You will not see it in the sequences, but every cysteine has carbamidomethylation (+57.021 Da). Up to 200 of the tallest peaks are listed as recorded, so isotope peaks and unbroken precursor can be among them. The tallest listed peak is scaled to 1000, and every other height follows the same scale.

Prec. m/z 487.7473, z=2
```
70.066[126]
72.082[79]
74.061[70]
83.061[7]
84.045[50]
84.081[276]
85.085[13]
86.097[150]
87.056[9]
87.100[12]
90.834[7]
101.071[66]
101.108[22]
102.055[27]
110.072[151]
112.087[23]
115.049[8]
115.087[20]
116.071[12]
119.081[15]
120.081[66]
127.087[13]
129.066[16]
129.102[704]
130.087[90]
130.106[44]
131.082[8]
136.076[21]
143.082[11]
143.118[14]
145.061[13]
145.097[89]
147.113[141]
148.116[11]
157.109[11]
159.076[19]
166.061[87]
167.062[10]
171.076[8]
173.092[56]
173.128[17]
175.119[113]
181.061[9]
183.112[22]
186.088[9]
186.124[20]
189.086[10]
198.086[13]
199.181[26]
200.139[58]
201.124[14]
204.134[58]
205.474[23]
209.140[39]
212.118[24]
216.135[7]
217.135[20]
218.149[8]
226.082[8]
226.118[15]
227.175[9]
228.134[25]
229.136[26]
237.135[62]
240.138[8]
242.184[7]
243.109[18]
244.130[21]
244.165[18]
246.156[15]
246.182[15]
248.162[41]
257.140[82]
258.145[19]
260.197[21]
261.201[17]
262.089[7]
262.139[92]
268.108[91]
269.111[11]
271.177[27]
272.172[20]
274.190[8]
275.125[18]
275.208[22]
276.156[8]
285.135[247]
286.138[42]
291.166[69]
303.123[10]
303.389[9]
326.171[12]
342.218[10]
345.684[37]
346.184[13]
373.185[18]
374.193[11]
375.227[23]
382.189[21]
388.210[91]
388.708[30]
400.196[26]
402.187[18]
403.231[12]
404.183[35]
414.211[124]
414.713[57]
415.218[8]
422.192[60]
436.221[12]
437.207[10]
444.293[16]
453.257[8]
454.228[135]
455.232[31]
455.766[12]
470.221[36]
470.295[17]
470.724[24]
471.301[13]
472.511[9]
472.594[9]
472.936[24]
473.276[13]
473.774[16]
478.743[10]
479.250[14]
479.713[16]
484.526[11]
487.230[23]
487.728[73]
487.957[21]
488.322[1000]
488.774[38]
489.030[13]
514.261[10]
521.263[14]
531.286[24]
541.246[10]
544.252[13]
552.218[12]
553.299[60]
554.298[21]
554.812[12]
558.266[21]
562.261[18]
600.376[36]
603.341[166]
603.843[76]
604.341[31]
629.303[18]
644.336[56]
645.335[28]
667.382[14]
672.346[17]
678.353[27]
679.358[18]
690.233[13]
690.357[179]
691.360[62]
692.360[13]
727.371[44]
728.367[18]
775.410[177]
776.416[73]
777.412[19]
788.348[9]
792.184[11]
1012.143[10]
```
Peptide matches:
1. FHHVYSGK [secure, 99%]
Modifications: none
Theoretical neutral mass: 973.4770 Da
Share of listed intensity explained: 40%
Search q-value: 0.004
Protein: Nucleolar RNA helicase 2 (DDX21, Q9NR30)
Organism: Homo sapiens
Neutral mass: 973.480 Da
Termini: one end was not made by the enzyme
Marked peaks:
147.113  y1
204.134  y2
291.166  y3
454.228  y4
553.299  y5
690.357  y6
345.684  y6++
414.211  y7++
285.135  b2
422.192  b3
521.263  b4
129.102  y1-H2O
130.087  y1-NH3
186.124  y2-H2O
436.221  y4-H2O
437.207  y4-NH3
672.346  y6-H2O
404.183  b3-H2O
257.140  a2
478.743  p-H2O++
374.193  int HHV
400.196  int HVY
487.230  int HVYS
72.082  imm V
84.081  imm K-NH3
101.108  imm K
110.072  imm H
120.081  imm F
136.076  imm Y
85.085  imm K-NH3 13C
130.106  y1-H2O 13C
148.116  y1 13C
258.145  a2 13C
286.138  b2 13C
346.184  y6++ 13C
414.713  y7++ 13C
415.218  y7++ 13C2
455.232  y4 13C
554.298  y5 13C
691.360  y6 13C
692.360  y6 13C2

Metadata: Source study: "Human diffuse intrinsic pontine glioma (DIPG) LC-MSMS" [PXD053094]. organism=Homo sapiens. The protease here was trypsin. Instrument used: Q Exactive HF. Fragmentation used: HCD.